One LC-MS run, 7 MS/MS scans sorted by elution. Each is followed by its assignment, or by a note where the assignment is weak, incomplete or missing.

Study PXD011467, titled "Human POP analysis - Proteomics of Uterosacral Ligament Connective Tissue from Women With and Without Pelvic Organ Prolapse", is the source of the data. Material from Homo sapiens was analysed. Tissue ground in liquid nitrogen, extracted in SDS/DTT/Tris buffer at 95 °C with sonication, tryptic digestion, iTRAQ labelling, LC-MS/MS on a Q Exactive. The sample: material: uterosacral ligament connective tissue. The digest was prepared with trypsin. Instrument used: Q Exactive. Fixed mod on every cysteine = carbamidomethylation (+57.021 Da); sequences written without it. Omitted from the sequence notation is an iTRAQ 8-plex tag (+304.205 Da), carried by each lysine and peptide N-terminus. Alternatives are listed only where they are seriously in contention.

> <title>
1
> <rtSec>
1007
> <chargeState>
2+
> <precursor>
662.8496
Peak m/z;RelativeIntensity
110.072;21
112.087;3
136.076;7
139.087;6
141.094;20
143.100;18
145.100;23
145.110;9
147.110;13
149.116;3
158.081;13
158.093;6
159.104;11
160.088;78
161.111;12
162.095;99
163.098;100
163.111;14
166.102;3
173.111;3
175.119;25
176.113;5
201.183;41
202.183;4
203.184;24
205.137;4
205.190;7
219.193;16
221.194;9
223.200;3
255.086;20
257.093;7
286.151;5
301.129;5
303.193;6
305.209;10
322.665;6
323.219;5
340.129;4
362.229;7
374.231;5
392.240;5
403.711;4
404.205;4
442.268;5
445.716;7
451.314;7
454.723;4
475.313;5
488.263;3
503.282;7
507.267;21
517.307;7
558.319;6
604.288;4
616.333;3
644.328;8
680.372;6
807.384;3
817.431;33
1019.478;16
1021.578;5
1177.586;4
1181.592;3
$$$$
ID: SDHYTIQR as its M+1 isotope
Match confidence: 99%
Runners-up: none close
Calculated mass: 1322.6886 Da; Explained intensity: 21%; Bond coverage: 6 of 7; Source protein: Palladin (PALLD, Q8WX93); Taxon: Homo sapiens; Precursor neutral mass: 1323.685 Da (M+1 peak); Residues the ladder does not order: I6-Q7
Peak labels: 175.12 -> y1, 517.31 -> y4, 680.37 -> y5, 817.43 -> y6, 392.24 -> b1, 507.27 -> b2, 644.33 -> b3, 807.38 -> b4, 404.21 -> b4^2+, 454.72 -> b5^2+, 158.09 -> y1-NH3, 286.15 -> y2-NH3, 445.72 -> b5-H2O^2+, 616.33 -> a3, 110.07 -> imm H, 112.09 -> imm R-NH3, 136.08 -> imm Y, 305.21 -> tag ion

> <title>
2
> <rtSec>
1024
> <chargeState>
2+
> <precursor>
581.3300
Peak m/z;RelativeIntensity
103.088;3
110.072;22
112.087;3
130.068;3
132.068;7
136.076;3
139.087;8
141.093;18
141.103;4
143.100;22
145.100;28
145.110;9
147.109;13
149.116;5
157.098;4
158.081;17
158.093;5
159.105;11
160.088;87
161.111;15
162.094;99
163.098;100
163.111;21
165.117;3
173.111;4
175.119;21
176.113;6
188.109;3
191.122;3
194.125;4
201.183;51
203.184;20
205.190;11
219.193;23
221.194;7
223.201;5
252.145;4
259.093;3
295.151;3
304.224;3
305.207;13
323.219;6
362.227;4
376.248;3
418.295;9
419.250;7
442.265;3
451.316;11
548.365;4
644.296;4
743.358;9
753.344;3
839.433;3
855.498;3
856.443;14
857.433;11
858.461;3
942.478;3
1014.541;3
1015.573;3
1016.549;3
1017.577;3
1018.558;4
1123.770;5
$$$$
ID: IVTCAHR as its M+1 isotope
Match confidence: 40%
Runners-up: none close
Precursor neutral mass: 1160.645 Da (M+1 peak)
Peak labels: 175.12 -> y1, 644.30 -> y5, 743.36 -> y6, 418.30 -> b1, 158.09 -> y1-NH3, 295.15 -> y2-NH3, 110.07 -> imm H, 112.09 -> imm R-NH3

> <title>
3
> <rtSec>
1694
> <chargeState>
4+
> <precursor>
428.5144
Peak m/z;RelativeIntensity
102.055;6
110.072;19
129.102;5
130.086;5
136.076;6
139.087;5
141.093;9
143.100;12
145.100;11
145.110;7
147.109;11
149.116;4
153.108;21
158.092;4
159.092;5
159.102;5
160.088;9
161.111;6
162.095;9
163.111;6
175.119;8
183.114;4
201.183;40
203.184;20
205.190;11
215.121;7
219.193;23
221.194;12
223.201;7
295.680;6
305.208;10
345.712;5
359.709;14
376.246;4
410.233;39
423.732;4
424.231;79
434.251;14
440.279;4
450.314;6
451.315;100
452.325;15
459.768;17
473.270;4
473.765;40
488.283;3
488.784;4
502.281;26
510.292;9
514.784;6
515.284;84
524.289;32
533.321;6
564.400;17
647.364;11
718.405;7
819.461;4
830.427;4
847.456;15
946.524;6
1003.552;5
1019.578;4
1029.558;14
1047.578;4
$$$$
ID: REQEVTVLK as its M+1 isotope
Match confidence: 99%
Runners-up: none close
Calculated mass: 1709.0297 Da; Explained intensity: 48%; Bond coverage: 7 of 8; Source protein: Myosin-11 (MYH11, P35749); Taxon: Homo sapiens; Precursor neutral mass: 1710.028 Da (M+1 peak); Residues the ladder does not order: R1-E2
Peak labels: 451.32 -> y1, 564.40 -> y2, 295.68 -> b2^2+, 718.41 -> b3, 359.71 -> b3^2+, 847.46 -> b4, 424.23 -> b4^2+, 946.52 -> b5, 473.77 -> b5^2+, 1047.58 -> b6, 524.29 -> b6^2+, 830.43 -> b4-NH3, 1029.56 -> b6-H2O, 515.28 -> b6-H2O^2+, 819.46 -> a4, 1019.58 -> a6, 102.06 -> imm E

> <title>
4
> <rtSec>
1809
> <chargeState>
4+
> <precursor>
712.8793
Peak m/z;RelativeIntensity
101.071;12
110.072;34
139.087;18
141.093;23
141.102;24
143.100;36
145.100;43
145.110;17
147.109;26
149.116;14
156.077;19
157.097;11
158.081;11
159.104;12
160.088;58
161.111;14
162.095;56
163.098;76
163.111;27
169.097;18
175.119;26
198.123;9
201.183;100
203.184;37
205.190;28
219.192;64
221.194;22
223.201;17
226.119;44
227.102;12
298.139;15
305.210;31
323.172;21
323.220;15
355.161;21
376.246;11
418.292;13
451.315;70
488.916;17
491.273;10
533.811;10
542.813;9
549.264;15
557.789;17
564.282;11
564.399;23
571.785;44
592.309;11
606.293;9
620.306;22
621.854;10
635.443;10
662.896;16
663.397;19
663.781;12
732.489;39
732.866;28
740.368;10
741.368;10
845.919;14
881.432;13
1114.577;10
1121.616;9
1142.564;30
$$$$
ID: TCRPEGHPPQPEAPQEPALK as its M+1 isotope
Match confidence: 90%
Runners-up: none close
Calculated mass: 2846.4959 Da; Explained intensity: 31%; Bond coverage: 9 of 19; Source protein: Fibulin-2 (FBLN2, P98095); Taxon: Homo sapiens; Precursor neutral mass: 2847.488 Da (M+1 peak); Residues the ladder does not order: T1-H7, P9-Q10, P11-E12, P14-E16
Peak labels: 451.32 -> y1, 564.40 -> y2, 635.44 -> y3, 732.49 -> y4, 1142.56 -> b7, 571.79 -> b7^2+, 620.31 -> b8^2+, 732.87 -> b10^2+, 488.92 -> b10^3+, 845.92 -> b12^2+, 564.28 -> b12^3+, 881.43 -> b13^2+, 298.14 -> internal PEA, 323.17 -> internal PPQ, 355.16 -> internal QPE, 549.26 -> internal PPQPE, 101.07 -> imm Q, 110.07 -> imm H, 305.21 -> tag ion

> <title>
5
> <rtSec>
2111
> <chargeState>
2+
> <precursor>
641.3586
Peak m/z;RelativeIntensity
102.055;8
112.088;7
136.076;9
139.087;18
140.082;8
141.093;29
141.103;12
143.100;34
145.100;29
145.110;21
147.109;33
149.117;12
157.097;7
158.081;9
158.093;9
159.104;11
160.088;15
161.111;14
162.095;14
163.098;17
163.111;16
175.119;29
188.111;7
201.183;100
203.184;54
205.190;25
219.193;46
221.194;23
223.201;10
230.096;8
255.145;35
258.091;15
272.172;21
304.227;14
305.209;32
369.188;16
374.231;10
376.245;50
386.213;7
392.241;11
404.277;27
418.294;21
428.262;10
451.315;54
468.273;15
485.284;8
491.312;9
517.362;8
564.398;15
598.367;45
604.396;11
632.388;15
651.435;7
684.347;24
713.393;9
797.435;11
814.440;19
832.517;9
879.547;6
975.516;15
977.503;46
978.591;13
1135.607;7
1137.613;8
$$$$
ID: YTDLVNPR
Match confidence: 99%
Runners-up: none close
Calculated mass: 1280.7032 Da; Explained intensity: 21%; Bond coverage: 7 of 7; Source protein: Nidogen-2 (NID2, Q14112); Taxon: Homo sapiens; Precursor neutral mass: 1280.703 Da; Residues the ladder does not order: none
Peak labels: 175.12 -> y1, 272.17 -> y2, 386.21 -> y3, 485.28 -> y4, 598.37 -> y5, 713.39 -> y6, 814.44 -> y7, 468.27 -> b1, 684.35 -> b3, 797.44 -> b4, 158.09 -> y1-NH3, 255.15 -> y2-NH3, 369.19 -> y3-NH3, 112.09 -> imm R-NH3, 136.08 -> imm Y

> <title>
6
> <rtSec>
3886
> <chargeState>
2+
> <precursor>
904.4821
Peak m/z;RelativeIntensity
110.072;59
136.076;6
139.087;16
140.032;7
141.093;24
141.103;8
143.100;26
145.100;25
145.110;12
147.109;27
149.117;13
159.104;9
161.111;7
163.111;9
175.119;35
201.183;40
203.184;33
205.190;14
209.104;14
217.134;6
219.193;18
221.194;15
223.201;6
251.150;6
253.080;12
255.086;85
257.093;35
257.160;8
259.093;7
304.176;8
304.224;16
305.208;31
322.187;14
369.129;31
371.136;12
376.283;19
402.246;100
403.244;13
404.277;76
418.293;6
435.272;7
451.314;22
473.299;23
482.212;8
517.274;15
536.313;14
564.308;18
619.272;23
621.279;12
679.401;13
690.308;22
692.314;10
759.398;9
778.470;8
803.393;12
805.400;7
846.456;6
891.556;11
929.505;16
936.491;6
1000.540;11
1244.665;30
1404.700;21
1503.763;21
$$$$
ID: VCPFAGILEN(deam)GAVR
Match confidence: 99%
Runners-up: none close
Calculated mass: 1806.9605 Da; Explained intensity: 30%; Bond coverage: 9 of 13; Source protein: Beta-2-glycoprotein 1 (APOH, P02749); Taxon: Homo sapiens; Precursor neutral mass: 1806.950 Da; Residues the ladder does not order: P3-F4, L8-E9, G11-V13
Peak labels: 175.12 -> y1, 402.25 -> y4, 517.27 -> y5, 759.40 -> y7, 929.51 -> y9, 1000.54 -> y10, 1244.67 -> y12, 1404.70 -> y13, 404.28 -> b1, 564.31 -> b2, 936.49 -> b6, 257.16 -> y2-NH3, 376.28 -> a1, 536.31 -> a2

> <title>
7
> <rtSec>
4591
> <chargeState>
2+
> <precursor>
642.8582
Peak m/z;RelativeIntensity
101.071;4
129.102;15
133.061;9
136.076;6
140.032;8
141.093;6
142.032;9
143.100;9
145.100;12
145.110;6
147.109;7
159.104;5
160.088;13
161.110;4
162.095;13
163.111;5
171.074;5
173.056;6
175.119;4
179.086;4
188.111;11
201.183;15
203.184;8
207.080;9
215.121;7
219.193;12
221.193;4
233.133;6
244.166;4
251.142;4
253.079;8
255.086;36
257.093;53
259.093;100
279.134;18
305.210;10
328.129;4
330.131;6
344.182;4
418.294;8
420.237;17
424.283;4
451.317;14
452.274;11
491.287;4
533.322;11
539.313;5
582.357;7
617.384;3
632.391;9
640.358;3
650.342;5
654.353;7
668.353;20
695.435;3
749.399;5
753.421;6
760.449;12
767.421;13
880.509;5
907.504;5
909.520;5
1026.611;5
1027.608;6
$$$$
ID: DIVQFVPY
Match confidence: 65%
Runners-up: none close
Precursor neutral mass: 1283.702 Da
Peak labels: 279.13 -> y2, 420.24 -> b1, 533.32 -> b2, 632.39 -> b3, 760.45 -> b4, 907.50 -> b5, 101.07 -> imm Q, 136.08 -> imm Y, 305.21 -> tag ion